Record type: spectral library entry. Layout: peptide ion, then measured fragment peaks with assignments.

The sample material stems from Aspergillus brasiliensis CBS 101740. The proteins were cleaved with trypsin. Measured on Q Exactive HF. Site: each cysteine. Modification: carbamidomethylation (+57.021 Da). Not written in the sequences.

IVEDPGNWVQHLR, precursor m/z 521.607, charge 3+
120.081	12	?
121.635	8	?
129.102	15	?
130.065	10	?
136.075	27	?
147.113	7	?
155.081	10	int. PG
159.092	12	immonium W
167.055	23	?
169.051	8	?
173.128	8	?
175.118	31	y1
178.053	18	?
185.165	100	a2
199.071	9	?
201.123	14	int. VE-CO
207.112	8	?
210.026	6	?
213.160	33	b2
217.080	7	?
223.063	6	?
229.117	8	int. VE
249.158	12	?
269.123	25	int. PGN
288.201	19	y2
299.061	45	?
301.059	59	?
346.972	14	?
361.027	7	?
417.034	15	?
425.259	21	y3
427.206	10	?
438.180	6	?
455.202	10	int. PGNW
472.273	6	?
497.258	5	?
505.267	8	y8++
523.264	6	?
536.288	9	y4-NH3
545.281	14	y9-NH3++
546.276	7	?
553.320	47	y4
553.794	93	y9++
642.411	12	?
652.388	34	y5
765.376	10	?
838.462	24	y6
873.000	6	?
952.492	6	?
953.508	7	?
1009.523	20	y8
1010.512	11	?
1106.579	18	y9
Conf.: confident, 99%

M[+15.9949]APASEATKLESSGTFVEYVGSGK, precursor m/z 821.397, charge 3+
169.096	10	int. AP
191.084	100	a2
192.085	5	a2 iso1
204.133	6	y2
219.079	34	b2
252.133	4	b3-CH4SO
256.129	8	int. PAS
278.024	4	?
288.119	5	int. ASE
291.165	10	y3
316.130	6	b3
323.164	4	?
348.187	39	y4
385.172	8	int. PASE
387.169	5	b4
447.254	16	y5
456.203	10	int. PASEA
539.242	6	b6-CH4SO
557.253	9	int. PASEAT
610.321	25	y6
685.344	8	?
686.359	4	?
689.842	5	?
694.835	5	?
708.307	4	?
721.354	4	y7-H2O
739.356	27	y7
743.025	8	?
798.432	9	?
800.409	5	?
817.899	5	?
838.429	26	y8
927.469	9	?
985.493	14	y9
1030.007	6	y20-NH3++
1038.497	10	y20++
1039.015	11	?
1074.019	8	y21++
1086.536	6	y10
1104.999	5	?
1113.539	7	y22-H2O++
1122.559	36	y22++
1143.557	14	y11
1163.553	5	?
1230.588	10	y12
1317.621	21	y13
1318.606	8	?
1446.655	16	y14
1559.739	11	y15
1560.764	9	?
1604.465	4	?
1854.726	4	?
Conf.: confident, 99%